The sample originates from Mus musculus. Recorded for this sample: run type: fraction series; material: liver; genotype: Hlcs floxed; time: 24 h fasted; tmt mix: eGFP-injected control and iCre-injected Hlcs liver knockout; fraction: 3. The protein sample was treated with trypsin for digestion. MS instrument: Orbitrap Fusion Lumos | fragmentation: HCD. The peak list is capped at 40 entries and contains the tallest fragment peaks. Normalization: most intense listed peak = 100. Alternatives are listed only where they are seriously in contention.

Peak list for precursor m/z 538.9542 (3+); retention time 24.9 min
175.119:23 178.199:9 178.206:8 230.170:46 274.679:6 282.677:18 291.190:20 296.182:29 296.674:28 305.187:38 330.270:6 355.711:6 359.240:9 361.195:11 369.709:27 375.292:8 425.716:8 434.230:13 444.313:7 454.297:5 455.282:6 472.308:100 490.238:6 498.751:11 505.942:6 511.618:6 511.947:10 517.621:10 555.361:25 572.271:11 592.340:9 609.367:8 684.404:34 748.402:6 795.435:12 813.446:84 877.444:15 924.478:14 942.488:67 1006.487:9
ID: [+229.1629]-KNHEEEM[+15.9949]LALR (prob. 0.50); alternatively K[+229.1629]NHEEEM[+15.9949]LALR (prob. 0.45)
Peak annotations, taking the likeliest candidate: 472.308 is b2+, 813.446 is y7-CH4SO+, 942.488 is y8-CH4SO+, 230.170 is tag ion, 305.187 is b3++, 684.404 is y6-CH4SO+, 296.182 is b3-H2O++, 296.674 is b3-NH3++, 369.709 is b4++, 555.361 is y5-CH4SO+, 175.119 is y1+, 877.444 is y7+, 434.230 is b5++, 498.751 is b6++, 361.195 is b4-NH3++, 572.271 is b7++, 517.621 is precursor-CH4SO+++, 592.340 is b3-NH3+, 1006.487 is y8+, 359.240 is y3+, 425.716 is b5-NH3++, 609.367 is b3+, 444.313 is a2+, 330.270 is a1+, 748.402 is y6+, 455.282 is b2-NH3+, 490.238 is b6-NH3++, 454.297 is b2-H2O+